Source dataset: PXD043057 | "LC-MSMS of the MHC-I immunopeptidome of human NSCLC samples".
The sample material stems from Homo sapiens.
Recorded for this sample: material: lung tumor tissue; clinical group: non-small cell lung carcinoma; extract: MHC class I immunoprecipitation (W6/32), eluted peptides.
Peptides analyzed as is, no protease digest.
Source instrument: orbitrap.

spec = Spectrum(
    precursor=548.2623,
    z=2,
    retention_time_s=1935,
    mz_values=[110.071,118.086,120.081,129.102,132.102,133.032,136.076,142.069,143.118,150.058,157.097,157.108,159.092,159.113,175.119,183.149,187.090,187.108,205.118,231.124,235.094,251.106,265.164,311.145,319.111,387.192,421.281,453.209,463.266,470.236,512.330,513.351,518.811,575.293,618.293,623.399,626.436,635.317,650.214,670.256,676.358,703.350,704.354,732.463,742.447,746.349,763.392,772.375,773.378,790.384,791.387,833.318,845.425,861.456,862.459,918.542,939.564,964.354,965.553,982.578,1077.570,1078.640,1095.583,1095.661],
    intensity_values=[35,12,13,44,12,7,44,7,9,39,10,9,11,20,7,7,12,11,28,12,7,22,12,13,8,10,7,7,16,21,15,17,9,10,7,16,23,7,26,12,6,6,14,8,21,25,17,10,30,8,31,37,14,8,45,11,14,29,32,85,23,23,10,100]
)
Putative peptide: KVMDGSQVTM (0.90)
Modifications: none | Chemical formula: C44H78N12O16S2 | Explained intensity: 9% | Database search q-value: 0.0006 | Protein: Myosin light chain kinase, smooth muscle (MYLK, Q15746) | Species: Homo sapiens | Residues whose order the peaks leave open: K1-S6
Explained peaks:
150.06	y1
251.11	y2
618.29	b6
746.35	b7
845.43	b8